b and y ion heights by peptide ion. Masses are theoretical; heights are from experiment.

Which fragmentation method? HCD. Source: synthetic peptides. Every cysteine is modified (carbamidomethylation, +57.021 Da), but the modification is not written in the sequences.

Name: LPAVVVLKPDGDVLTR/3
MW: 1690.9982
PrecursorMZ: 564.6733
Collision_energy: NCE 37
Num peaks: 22
175.119 7 y1+
211.144 11 b2+
276.167 2 y2+
282.181 9 b3+
381.250 5 b4+
389.251 4 y3+
436.727 17 y8++
480.318 5 b5+
488.319 20 y4+
500.775 10 y9++
579.386 3 b6+
603.346 1 y5+
606.851 6 y11++
656.385 9 y12++
660.367 34 y6+
705.919 4 y13++
741.438 6 y14++
775.394 22 y7+
872.447 100 y8+
1000.542 12 y9+
1113.626 10 y10+
1212.695 4 y11+

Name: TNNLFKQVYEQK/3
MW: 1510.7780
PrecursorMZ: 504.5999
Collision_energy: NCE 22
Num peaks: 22
147.113 7 y1+
216.098 54 b2+
275.171 10 y2+
284.142 7 y4++
333.676 5 y5++
359.698 8 b6++
397.706 5 y6++
404.214 11 y3+
423.727 11 b7++
461.753 1 y7++
473.261 10 b8++
567.277 100 y4+
591.830 2 y9++
619.314 2 b10++
648.851 81 y10++
666.346 47 y5+
683.344 1 b11++
705.872 16 y11++
718.388 6 b6+
794.404 19 y6+
846.447 12 b7+
945.515 3 b8+

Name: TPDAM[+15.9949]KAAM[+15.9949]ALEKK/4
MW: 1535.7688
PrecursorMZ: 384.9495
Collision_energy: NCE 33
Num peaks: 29
138.108 5 y2++
147.113 100 y1+
199.108 16 b2+
259.171 7 y4++
275.208 97 y2+
293.165 6 y8+++
294.689 5 y5++
314.135 7 b3+
366.173 6 b7++
368.207 14 y6++
384.875 4 y10+++
385.172 9 b4+
401.692 18 b8++
403.726 38 y7++
404.250 53 y3+
408.554 4 y11+++
439.244 29 y8++
446.897 7 y12+++
479.248 23 y13+++
503.292 19 y9++
517.334 40 y4+
576.809 14 y10++
588.372 52 y5+
612.328 8 y11++
669.841 16 y12++
735.407 15 y6+
806.444 16 y7+
877.481 22 y8+
1005.576 7 y9+

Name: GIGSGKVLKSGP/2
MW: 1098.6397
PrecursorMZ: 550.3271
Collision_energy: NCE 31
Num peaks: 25
116.071 66 y1+
171.113 34 b2+
173.092 47 y2+
228.134 12 b3+
260.124 22 y3+
315.166 5 b4+
388.219 24 y4+
393.248 9 y8++
436.764 21 y9++
464.285 8 b10++
465.274 100 y10++
492.795 17 b11++
500.283 13 b6+
501.303 18 y5+
521.816 7 y11++
599.351 21 b7+
600.372 30 y6+
712.435 26 b8+
728.466 12 y7+
785.488 20 y8+
840.530 12 b9+
872.520 8 y9+
927.562 11 b10+
929.541 54 y10+
984.584 9 b11+

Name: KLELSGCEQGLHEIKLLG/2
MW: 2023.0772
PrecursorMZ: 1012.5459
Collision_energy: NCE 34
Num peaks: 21
189.123 7 y2+
242.186 43 b2+
371.229 36 b3+
430.302 34 y4+
484.313 28 b4+
543.386 7 y5+
571.345 11 b5+
676.835 61 b12++
741.356 100 b13++
788.397 8 b7+
797.898 36 b14++
809.488 11 y7+
861.946 31 b15++
917.440 11 b8+
918.488 39 b16++
975.030 16 b17++
1045.498 7 b9+
1102.520 8 b10+
1215.604 27 b11+
1352.663 16 b12+
1453.747 8 y13+

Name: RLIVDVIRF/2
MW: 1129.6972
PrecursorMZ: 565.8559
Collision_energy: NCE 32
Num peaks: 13
166.086 15 y1+
270.192 3 b2+
322.187 6 y2+
482.345 6 b4+
483.316 39 b8++
534.340 79 y4+
597.372 100 b5+
649.367 6 y5+
696.440 30 b6+
748.435 9 y6+
809.524 18 b7+
861.519 12 y7+
974.603 15 y8+

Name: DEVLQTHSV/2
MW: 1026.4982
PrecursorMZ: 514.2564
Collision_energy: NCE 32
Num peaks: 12
118.086 4 y1+
205.118 3 y2+
245.077 100 b2+
342.177 23 y3+
342.687 1 y6++
344.145 20 b3+
443.225 19 y4+
457.229 2 b4+
571.283 16 y5+
585.288 1 b5+
684.367 48 y6+
783.436 22 y7+

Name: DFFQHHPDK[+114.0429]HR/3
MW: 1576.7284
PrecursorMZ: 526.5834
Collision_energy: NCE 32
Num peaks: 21
175.119 15 y1+
263.103 19 b2+
277.662 3 y3++
312.178 5 y2+
335.175 1 y4++
383.701 39 y5++
410.171 3 b3+
452.231 23 y6++
512.717 2 b8++
520.760 35 y7++
554.316 20 y3+
584.790 11 y8++
658.324 92 y9++
669.343 13 y4+
675.289 6 b5+
702.316 2 b10++
731.858 4 y10++
766.395 100 y5+
812.347 6 b6+
903.454 26 y6+
1040.513 5 y7+

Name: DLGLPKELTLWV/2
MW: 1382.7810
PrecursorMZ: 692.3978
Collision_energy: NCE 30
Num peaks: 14
118.086 24 y1+
229.118 40 b2+
286.140 100 b3+
304.166 91 y2+
399.224 19 b4+
549.832 27 y9++
578.342 22 y10++
633.858 27 b11++
753.414 9 b7+
866.498 14 b8+
967.546 27 b9+
985.572 52 y8+
1080.630 87 b10+
1155.677 11 y10+

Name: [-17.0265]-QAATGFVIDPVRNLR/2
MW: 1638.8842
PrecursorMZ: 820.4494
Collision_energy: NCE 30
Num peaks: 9
175.119 44 y1+
355.161 11 b4+
402.246 11 y3+
412.183 44 b5+
435.251 11 y7++
559.251 67 b6+
658.320 44 b7+
754.468 100 y6+
1465.780 11 b14+

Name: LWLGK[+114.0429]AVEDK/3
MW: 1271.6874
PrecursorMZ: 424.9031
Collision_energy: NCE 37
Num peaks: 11
147.113 83 y1+
262.140 100 y2+
300.171 78 b2+
391.182 67 y3+
402.217 15 y6++
413.255 34 b3+
470.276 14 b4+
490.251 49 y4+
561.288 93 y5+
803.426 44 y6+
860.447 29 y7+

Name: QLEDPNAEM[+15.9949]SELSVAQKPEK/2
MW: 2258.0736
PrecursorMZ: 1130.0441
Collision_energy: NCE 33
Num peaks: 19
147.113 3 y1+
242.150 15 b2+
371.193 10 b3+
373.208 100 y3+
486.219 14 b4+
501.303 27 y4+
629.362 12 y5+
700.399 41 y6+
768.352 4 b7+
781.890 4 y14++
799.467 15 y7+
886.499 29 y8+
887.438 79 y16++
897.395 4 b8+
944.951 11 y17++
999.583 16 y9+
1128.626 6 y10+
1215.658 21 y11+
1362.693 5 y12+